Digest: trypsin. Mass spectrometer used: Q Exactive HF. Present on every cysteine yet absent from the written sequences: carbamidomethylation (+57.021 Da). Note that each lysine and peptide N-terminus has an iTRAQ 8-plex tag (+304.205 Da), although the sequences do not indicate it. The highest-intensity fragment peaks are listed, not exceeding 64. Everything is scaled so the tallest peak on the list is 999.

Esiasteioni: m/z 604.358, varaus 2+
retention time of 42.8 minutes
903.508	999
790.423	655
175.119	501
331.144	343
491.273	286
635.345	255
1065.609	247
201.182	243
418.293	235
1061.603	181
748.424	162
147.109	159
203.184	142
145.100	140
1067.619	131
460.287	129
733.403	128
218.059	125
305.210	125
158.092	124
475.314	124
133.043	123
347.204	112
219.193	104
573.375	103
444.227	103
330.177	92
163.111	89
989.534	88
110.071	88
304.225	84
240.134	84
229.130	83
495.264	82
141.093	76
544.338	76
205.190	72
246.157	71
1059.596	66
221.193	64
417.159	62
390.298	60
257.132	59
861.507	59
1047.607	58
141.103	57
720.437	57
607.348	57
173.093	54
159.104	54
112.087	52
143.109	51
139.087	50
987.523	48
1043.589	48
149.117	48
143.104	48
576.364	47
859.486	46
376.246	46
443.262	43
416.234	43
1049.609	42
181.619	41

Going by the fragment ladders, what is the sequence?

The uncharged mass of the precursor at m/z 604.358 (2+) is 1206.701 Da.

Starting from water plus a proton (19.018), the y series reads from the C-terminus:
y1 175.119: +156.101 = R
y2 246.157: +71.038 = A
y3 347.204: +101.047 = T
y4 460.287: +113.083 = L/I
y5 573.375: +113.088 = L/I
y6 733.403: +160.028 = C(+57.02)
y7 790.423: +57.020 = G
Remaining mass between the last y ion and MH+: 417.29 = L/I with the terminal +304.21

The b series goes from the N-terminus, and its starting value is a proton (1.007):
b1 418.293: +417.286 = L/I with the terminal +304.21
b2 475.314: +57.021 = G
b3 635.345: +160.031 = C(+57.02)
b4 748.424: +113.079 = L/I
b5 861.507: +113.083 = L/I
From the last b ion to the whole peptide (MH+ - H2O): 328.19 = an unassigned stretch

matched_peptide = IGCIITAR; calculated_mass = 1206.706 Da. The mass differences alone cannot distinguish L from I.

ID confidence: very strong, 99%
Identified fragments: 790.423 y7; 175.119 y1; 331.144 internal-GCI; 635.345 b3; 418.293 b1; 748.424 b4; 460.287 y4; 733.403 y6; 305.210 intact tag; 158.092 y1-NH3; 475.314 b2; 133.043 immonium C(cam); 347.204 y3; 573.375 y5; 444.227 internal-GCII; 330.177 y3-NH3; 229.130 y2-NH3; 246.157 y2; 390.298 a1; 861.507 b5; 720.437 a4; 607.348 a3; 112.087 immonium R-NH3; 443.262 y4-NH3